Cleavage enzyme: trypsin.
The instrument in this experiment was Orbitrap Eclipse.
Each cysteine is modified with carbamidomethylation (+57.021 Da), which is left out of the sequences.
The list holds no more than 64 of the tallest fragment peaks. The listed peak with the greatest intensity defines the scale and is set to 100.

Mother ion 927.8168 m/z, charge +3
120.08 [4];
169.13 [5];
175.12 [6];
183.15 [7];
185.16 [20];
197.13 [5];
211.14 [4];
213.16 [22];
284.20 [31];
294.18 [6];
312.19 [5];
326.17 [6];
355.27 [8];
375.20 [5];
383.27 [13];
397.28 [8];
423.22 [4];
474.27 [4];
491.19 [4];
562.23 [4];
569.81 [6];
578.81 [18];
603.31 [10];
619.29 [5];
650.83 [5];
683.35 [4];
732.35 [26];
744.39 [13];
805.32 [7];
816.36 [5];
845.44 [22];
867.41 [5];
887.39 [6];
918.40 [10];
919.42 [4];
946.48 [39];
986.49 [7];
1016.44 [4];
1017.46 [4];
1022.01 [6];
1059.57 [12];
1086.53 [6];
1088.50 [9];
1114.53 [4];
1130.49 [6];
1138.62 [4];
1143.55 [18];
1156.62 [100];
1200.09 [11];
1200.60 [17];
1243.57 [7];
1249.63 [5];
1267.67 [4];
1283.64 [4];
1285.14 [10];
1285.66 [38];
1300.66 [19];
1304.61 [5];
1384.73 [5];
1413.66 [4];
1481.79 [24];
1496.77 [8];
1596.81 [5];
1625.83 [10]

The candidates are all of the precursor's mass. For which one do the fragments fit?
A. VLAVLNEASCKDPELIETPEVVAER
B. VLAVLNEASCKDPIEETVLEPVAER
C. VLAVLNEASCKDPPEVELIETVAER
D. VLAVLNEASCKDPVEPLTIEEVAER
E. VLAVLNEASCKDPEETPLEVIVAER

D, peptide VLAVLNEASCKDPVEPLTIEEVAER.

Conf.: confident, 99%
Fragment annotation: 1156.62 y10 | 946.48 y8 | 1285.66 y11 | 284.20 b3 | 732.35 y6 | 1481.79 y13 | 213.16 b2 | 845.44 y7 | 185.16 a2 | 1300.66 b12 | 1143.55 y20 2+ | 578.81 y10 2+ | 1200.60 y21 2+ isotope | 383.27 b4 | 1059.57 y9 | 1200.09 y21 2+ | 1285.14 y23 2+ | 603.31 y5 | 1625.83 b15 | 1496.77 b14 | 355.27 a4 | 397.28 LAVL internal | 183.15 PL-CO internal | 986.49 y17 2+ | 569.81 y10-H2O 2+ | 175.12 y1 | 1086.53 y19 2+ | 1022.01 y18 2+ | 326.17 PVE internal | 294.18 PLT-H2O internal | 1249.63 y22 2+ | 650.83 b12 2+ | 375.20 y3 | 1596.81 y14 | 169.13 PV-CO internal | 312.19 PLT internal | 1384.73 y12 | 197.13 PV internal | 474.27 y4 | 491.19 SCKD internal | 423.22 y7 2+ | 1283.64 b12-NH3 | 1267.67 y11-H2O | 1138.62 y10-H2O | 211.14 PL internal